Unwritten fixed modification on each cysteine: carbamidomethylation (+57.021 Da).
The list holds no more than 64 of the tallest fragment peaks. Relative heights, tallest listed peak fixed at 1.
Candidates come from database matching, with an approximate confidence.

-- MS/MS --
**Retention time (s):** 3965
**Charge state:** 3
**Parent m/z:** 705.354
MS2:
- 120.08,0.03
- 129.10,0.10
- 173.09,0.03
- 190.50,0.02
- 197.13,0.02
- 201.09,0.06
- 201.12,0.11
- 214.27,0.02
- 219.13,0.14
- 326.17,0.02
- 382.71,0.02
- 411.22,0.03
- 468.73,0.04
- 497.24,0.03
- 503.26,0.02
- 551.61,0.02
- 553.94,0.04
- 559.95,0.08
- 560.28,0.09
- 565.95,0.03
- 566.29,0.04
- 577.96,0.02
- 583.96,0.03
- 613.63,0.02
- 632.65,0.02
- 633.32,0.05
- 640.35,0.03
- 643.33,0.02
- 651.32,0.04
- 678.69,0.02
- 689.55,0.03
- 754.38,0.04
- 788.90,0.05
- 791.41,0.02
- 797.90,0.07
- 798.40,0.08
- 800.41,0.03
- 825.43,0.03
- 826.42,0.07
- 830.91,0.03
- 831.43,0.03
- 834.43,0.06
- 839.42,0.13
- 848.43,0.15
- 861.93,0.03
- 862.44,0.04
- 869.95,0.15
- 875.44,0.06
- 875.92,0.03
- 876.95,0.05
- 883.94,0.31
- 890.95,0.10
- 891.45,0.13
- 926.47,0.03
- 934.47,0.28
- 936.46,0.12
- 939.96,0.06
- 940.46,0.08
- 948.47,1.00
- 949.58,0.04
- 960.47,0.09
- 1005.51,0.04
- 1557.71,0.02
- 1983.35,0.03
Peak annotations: [(219.13, "y2 +LS"), (651.32, "b5"), (326.17, "b5++"), (382.71, "b6++ +L"), (411.22, "b7++ +G"), (936.46, "b8 +D"), (468.73, "b8++"), (497.24, "b9++ +G"), (754.38, "b14++"), (797.90, "b15++ +S"), (848.43, "b16++ +T"), (883.94, "b17++ +A"), (948.47, "b18++ +E"), (934.47, "y18-H2O++"), (633.32, "b5-H2O"), (788.90, "b15-H2O++"), (839.42, "b16-H2O++"), (875.44, "b17-NH3++"), (939.96, "b18-NH3++"), (201.12, "a2"), (173.09, "internal TA"), (201.09, "internal AE"), (798.40, "b15++ isotope"), (940.46, "b18-NH3++ isotope")]
Candidates, best first:
1) DLRHELGDGGSRTLSTAELS - 0.99
Modified residues: none; Calculated monoisotopic mass: 2113.0400 Da; Protein: non-specific serine/threonine protein kinase (LOC113502394, A0A7E5WGC5); Neutral mass: 2113.040 Da; Order taken from the database: D1-E5, G10-L14, L19-S20

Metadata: The sample was prepared from Trichoplusia ni. Sample details: strain: High Five cells; material: purified recombinant human UBR4/KCMF1/CALM1 complex with copurified insect proteins; extract: HisTrap affinity and size-exclusion purification. The peptides result from digestion with Asp-N. Acquired on Orbitrap Exploris 480 with HCD.